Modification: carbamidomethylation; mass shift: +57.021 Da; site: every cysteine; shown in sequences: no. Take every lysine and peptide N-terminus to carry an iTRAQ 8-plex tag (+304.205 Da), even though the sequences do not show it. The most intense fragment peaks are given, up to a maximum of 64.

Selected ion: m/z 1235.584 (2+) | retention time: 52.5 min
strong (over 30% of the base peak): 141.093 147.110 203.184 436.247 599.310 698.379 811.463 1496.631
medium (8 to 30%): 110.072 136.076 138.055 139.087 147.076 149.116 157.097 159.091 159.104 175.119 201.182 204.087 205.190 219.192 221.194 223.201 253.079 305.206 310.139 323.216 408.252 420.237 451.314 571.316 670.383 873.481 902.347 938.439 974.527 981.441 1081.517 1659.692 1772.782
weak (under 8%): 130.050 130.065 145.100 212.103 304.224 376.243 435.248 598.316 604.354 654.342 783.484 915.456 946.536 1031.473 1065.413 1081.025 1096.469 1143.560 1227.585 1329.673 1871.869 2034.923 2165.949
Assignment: MYVLYPSSEDRDDWVYQ
Est. probability: 99%
Alternative assignments: none found
Molecular formula: C105[13C]7H160N25[15N]O35S
Matched intensity: 55%
Bond coverage: 11 of 16
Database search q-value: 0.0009
Organism: Penaeus vannamei
Neutral mass: 2469.153 Da
Peptide ends: one end was not made by the enzyme
Ion assignments: 130.05: y1-NH3; 136.08: imm. Y; 147.08: y1; 159.09: imm. W; 310.14: y2; 408.25: a1; 436.25: b1; 571.32: a2; 599.31: b2; 670.38: a3; 698.38: b3; 811.46: b4; 938.44: b13++; 946.54: a5; 974.53: b5; 981.44: y7; 1031.47: b14++; 1081.03: b15++; 1096.47: y8; 1496.63: y12; 1659.69: y13; 1772.78: y14; 1871.87: y15; 2034.92: y16

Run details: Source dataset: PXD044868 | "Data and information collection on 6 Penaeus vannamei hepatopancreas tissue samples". Taxon: Penaeus vannamei. Recorded for this sample: material: hepatopancreas; treatment: white spot syndrome virus infection; time: 12 h post infection. Digested with trypsin. The measurements were made on Q Exactive HF.